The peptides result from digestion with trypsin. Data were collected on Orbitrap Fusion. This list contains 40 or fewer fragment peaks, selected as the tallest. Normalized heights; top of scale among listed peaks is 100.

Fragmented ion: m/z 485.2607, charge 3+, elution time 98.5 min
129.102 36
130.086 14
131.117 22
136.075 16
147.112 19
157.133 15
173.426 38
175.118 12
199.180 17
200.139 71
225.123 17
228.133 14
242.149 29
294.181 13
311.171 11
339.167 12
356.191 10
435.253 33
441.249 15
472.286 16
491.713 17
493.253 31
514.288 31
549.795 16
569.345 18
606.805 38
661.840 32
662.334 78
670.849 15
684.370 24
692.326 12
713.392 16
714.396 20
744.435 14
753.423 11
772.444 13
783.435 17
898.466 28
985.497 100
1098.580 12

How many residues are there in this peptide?
Residue count: 12.

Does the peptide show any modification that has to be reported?
Nope.

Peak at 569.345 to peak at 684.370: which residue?
The gap equals 115.025 and corresponds to aspartate (D), which has a residue mass of 115.027.

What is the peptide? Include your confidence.
#1 IQNISDVDKFFK - 99%

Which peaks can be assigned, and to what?
ion	m/z
y1-H2O+	129.10
y1-NH3+	130.09
y1+	147.11
NI-CO internal	200.14
b2-NH3+	225.12
NI internal	228.13
b2+	242.15
y2+	294.18
b3-NH3+	339.17
b3+	356.19
y3+	441.25
y8++	493.25
y9++	549.80
y4+	569.35
y11-H2O++	661.84
y11-NH3++	662.33
y11++	670.85
y5+	684.37
y6+	783.44
y7+	898.47
y8+	985.50
y9+	1098.58